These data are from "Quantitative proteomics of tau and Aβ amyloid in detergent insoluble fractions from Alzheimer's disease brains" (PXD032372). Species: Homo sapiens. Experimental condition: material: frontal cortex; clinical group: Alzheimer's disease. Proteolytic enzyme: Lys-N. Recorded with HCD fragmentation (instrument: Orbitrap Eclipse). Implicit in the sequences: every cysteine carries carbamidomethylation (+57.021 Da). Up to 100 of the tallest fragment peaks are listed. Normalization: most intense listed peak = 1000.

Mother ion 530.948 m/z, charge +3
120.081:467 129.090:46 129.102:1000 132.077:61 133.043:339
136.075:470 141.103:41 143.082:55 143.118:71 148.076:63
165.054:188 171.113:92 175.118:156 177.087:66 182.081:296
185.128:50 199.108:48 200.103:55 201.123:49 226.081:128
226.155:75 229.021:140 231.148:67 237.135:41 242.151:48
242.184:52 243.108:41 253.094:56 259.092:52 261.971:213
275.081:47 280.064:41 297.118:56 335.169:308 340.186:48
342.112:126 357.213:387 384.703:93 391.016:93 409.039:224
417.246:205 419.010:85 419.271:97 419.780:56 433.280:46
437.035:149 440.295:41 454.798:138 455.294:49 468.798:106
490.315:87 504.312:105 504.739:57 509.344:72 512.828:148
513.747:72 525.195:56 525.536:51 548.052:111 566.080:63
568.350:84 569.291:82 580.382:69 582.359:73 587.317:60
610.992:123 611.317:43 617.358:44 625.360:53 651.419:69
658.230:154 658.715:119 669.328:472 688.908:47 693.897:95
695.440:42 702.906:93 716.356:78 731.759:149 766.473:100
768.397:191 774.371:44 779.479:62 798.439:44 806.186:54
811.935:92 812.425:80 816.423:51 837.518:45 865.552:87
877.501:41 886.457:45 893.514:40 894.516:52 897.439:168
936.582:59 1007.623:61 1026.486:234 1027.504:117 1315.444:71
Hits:
* KLDPKIAVAAQNCY	firm
Share of listed intensity explained: 23% | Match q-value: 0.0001 | Protein: Triosephosphate isomerase (TPI1, P60174) | Position in protein: 55-68 | Protein's organism: Homo sapiens | Residues whose order the peaks leave open: K1-L2
Labelled peaks: Imm-C(cam) 133.043; Imm-Y 136.075; y1 182.081; b2 242.184; b3-NH3 340.186; y2 342.112; b3 357.213; b8²⁺ 433.280; b9²⁺ 468.798; b10²⁺ 504.312; b11²⁺ 568.350; y10²⁺ 569.291; b5 582.359; b12²⁺ 625.360; b6 695.440; b7 766.473; b8 865.552; b9 936.582; b10 1007.623